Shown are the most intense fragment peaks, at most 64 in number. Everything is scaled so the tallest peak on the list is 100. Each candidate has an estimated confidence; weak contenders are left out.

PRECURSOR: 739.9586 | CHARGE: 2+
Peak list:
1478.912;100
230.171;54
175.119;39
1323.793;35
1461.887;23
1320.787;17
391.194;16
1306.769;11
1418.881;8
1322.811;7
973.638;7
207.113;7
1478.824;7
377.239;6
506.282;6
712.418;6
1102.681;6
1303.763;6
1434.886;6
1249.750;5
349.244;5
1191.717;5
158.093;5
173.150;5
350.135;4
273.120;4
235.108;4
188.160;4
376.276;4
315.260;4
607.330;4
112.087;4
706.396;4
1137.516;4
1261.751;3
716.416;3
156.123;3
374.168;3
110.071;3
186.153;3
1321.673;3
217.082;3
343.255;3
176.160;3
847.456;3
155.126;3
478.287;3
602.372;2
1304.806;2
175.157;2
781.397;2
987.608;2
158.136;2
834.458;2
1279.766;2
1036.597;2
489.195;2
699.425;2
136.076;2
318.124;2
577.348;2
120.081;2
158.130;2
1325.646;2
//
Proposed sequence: (tmt)-FETVQK(tmt)LR
Match confidence: very high, 99%
Other candidates: none
Calculated mass: 1477.9022 Da; Matched intensity: 50%; Backbone bonds with an ion: 7 of 7; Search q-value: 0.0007; Protein match: Copine-1 (CPNE1, Q99829); Species: Homo sapiens
Identified fragments: 112.087 is imm R-17 | 120.081 is imm F | 158.093 is y(1)-17 | 175.119 is y(1) | 230.171 is tag ion | 349.244 is a(1) | 377.239 is b(1) | 478.287 is a(2) | 506.282 is b(2) | 607.330 is b(3) | 706.396 is b(4) | 834.458 is b(5) | 973.638 is y(6) | 1102.681 is y(7) | 1191.717 is b(6) | 1304.806 is b(7) | 1478.912 is parent

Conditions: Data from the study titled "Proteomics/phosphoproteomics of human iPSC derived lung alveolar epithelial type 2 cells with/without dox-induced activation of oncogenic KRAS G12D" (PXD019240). The sample analysed here came from Homo sapiens. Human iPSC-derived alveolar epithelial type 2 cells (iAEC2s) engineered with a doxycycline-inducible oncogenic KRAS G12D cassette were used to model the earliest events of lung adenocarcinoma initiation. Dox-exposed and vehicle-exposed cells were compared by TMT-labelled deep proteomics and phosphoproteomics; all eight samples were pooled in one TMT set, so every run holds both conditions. Sample conditions: strain: iPSC line with NKX2-1 GFP and SFTPC tdTomato reporters; material: iPSC-derived alveolar epithelial type 2 cells; genotype: doxycycline-inducible KRAS G12D in AAVS1; extract: whole proteome; tmt mix: doxycycline vs vehicle. Cleaved with trypsin. MS instrument: Q Exactive HF-X. These are deconvoluted peaks, so an ion of higher charge, the precursor included, can appear at its 1+ m/z.